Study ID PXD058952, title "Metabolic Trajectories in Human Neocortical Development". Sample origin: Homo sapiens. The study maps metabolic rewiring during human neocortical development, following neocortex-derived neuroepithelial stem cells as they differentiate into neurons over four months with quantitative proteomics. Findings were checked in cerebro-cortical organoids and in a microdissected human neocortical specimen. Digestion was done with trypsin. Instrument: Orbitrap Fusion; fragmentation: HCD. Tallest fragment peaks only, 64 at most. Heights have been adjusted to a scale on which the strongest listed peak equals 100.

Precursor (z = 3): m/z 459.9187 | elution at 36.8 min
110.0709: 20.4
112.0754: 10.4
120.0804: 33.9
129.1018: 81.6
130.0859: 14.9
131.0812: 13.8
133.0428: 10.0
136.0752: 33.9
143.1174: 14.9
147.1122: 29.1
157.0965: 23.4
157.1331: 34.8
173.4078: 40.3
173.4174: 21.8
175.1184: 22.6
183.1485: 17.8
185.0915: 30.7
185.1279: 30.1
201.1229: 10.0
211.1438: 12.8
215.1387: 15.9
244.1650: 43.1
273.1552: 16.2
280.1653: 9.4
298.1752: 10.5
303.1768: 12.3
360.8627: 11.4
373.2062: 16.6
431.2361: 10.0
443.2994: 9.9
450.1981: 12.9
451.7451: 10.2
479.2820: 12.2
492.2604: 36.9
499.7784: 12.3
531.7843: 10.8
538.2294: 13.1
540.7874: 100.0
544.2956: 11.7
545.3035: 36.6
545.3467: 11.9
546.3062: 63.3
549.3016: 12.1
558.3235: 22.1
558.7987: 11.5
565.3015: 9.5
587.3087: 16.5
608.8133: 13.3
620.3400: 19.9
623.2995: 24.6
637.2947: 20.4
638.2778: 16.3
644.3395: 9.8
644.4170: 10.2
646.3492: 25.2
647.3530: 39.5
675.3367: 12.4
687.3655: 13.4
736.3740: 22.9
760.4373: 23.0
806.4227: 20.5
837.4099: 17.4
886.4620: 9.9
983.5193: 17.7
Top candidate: SPLPPGAAEDAKPK, 99%
Theoretical neutral mass: 1376.7300 Da
Error: +3.1 ppm
Intensity explained: 37%
Backbone bonds with an ion: 11 of 13
Source protein: T-box brain protein 1 (TBR1, Q16650)
Location: 594-607
Precursor neutral mass: 1376.734 Da
Stretches of unproven order: S1-P2, A11-K12
Peak annotations: 540.7874 y(11)++ | 129.1018 y(1)-H2O | 244.1650 y(2) | 492.2604 y(10)++ | 185.0915 b(2) | 147.1122 y(1) | 157.0965 a(2) | 558.3235 y(5) | 620.3400 b(7) | 983.5193 y(10) | 130.0859 y(1)-NH3 | 687.3655 y(6) | 549.3016 b(6) | 360.8627 y(11)+++ | 531.7843 y(11)-H2O++ | 298.1752 b(3) | 443.2994 y(4) | 886.4620 y(9) | 280.1653 b(3)-H2O